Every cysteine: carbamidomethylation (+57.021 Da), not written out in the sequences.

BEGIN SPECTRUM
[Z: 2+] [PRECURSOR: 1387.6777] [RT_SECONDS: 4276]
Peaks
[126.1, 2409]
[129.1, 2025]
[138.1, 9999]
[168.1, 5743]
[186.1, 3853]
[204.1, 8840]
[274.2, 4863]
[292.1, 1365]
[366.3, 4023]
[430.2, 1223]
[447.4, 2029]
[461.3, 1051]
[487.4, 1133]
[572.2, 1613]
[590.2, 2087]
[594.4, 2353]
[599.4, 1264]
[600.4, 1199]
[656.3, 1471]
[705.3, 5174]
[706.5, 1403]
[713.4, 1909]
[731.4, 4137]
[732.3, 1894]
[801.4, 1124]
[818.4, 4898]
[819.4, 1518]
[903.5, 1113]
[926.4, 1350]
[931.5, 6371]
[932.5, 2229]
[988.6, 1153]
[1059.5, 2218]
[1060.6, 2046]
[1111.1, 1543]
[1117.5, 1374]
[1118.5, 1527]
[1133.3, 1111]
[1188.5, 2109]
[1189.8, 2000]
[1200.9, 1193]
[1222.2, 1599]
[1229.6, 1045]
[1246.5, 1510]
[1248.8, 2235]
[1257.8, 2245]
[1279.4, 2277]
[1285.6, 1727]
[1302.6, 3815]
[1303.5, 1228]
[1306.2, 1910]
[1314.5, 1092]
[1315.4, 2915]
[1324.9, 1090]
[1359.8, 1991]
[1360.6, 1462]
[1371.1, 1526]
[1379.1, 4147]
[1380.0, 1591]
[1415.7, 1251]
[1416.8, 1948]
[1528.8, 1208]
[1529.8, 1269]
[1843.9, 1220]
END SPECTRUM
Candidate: SMGGKEDLIWELLNQ(deam)AQEHFGKDK
Confidence: fairly high, 85%
Also possible: SMGGKEDLIWELLNQAQ(deam)EHFGKDK (very low, 10%)
Elemental formula: C122H188N32O40S | Backbone bonds with an ion: 15 of 23 | From protein: Serotransferrin (TF, P02787) | Observed mass: 2773.341 Da
Fragment ions, assuming the first: 447.4 = y4, 594.4 = y5 +F, 731.4 = y6 +H, 988.6 = y8 +QE, 1059.5 = y9 +A, 1188.5 = y10 +Q(deam), 1302.6 = y11 +N, 1415.7 = y12 +L, 1528.8 = y13 +L, 1843.9 = y15 +WE, 461.3 = b5, 590.2 = b6 +E, 705.3 = b7 +D, 818.4 = b8 +L, 931.5 = b9 +I, 1117.5 = b10 +W, 1246.5 = b11 +E, 129.1 = y1-H2O, 430.2 = y4-NH3, 713.4 = y6-H2O, 1285.6 = y11-NH3, 572.2 = b6-H2O, 801.4 = b8-NH3, 1229.6 = b11-NH3, 903.5 = a9, 1379.1 = precursor-H2O++, 706.5 = b7 isotope, 732.3 = y6 isotope, 819.4 = b8 isotope, 932.5 = b9 isotope, 1303.5 = y11 isotope, 1529.8 = y13 isotope

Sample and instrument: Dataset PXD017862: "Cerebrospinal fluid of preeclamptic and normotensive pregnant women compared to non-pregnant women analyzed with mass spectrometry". This one is from Homo sapiens. CSF (1 mL) taken before anesthetic administration, centrifuged within one hour, stored at -80 °C; label-free LC-MS/MS on an Orbitrap Fusion Lumos. Sample details: material: cerebrospinal fluid. The protease here was trypsin. Note that the data were acquired on Orbitrap Fusion Lumos with HCD fragmentation. Fragments were measured at unit resolution, so match them within 0.5 m/z.